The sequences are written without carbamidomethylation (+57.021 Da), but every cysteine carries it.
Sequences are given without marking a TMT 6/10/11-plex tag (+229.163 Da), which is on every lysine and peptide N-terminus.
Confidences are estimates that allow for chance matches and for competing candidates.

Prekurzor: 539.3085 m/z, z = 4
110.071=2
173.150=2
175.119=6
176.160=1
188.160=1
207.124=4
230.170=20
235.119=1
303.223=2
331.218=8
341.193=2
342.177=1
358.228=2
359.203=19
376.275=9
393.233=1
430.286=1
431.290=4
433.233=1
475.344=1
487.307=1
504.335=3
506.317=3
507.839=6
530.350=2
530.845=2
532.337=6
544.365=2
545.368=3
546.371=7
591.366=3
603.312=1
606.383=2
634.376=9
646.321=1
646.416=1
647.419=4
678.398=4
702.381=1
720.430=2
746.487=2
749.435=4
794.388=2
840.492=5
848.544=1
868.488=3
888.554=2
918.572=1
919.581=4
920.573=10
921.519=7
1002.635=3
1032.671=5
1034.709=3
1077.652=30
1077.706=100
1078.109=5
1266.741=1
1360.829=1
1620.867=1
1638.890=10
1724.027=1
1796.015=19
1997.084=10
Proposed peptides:
1. TFSNDKATKDPSR: 0.90
Modified residues: only the fixed ones; Molecular formula: C85[13C]12H159N22[15N]3O29; Theoretical neutral mass: 2153.2049 Da; Precursor error: -0.0 ppm; From protein: Transcription initiation factor IIB (GTF2B, Q00403); Organism: Homo sapiens; Order not fixed by the main ion series: F2-D5, K6-D10, P11-S12
Peak annotations:
y1+	175.119
intact tag	230.170
a1+	303.223
b1+	331.218
y3-H2O+	341.193
y3-NH3+	342.177
y3+	359.203
b5+	794.388
y8+	1360.829
b10+	1796.015

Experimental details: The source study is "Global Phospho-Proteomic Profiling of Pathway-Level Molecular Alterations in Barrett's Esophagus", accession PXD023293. Organism(s): Homo sapiens. Digestion was done with trypsin. The spectra were recorded on Q Exactive HF-X. Where isotope peaks gave a fragment's charge, it was converted to its singly charged m/z.